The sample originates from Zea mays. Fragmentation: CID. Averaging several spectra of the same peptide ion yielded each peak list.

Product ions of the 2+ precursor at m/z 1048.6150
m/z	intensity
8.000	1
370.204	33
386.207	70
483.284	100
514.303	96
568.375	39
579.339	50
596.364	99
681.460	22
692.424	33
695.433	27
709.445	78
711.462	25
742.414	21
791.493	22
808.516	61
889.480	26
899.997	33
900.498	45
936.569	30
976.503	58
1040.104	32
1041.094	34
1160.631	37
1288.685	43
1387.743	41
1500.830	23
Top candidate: ALLNAILVQIASFEVKPNR - 0.99
Modified residues: none
Monoisotopic mass: 2095.2154 Da
Order not fixed by the main ion series: A1-L3, N4-A5, I10-A11, E14-V15, P17-R19
Annotation: y3 386.21, b5 483.28, y4 514.30, a6 568.38, b6-NH3 579.34, b6 596.36, a7 681.46, b7-NH3 692.42, b7 709.45, y6 742.41, b8-NH3 791.49, b8 808.52, y7 889.48, y16++ 900.00, y16++ isotope 900.50, b9 936.57, y8 976.50, precursor-NH3++ 1040.10, y10 1160.63, y11 1288.69, y12 1387.74, y13 1500.83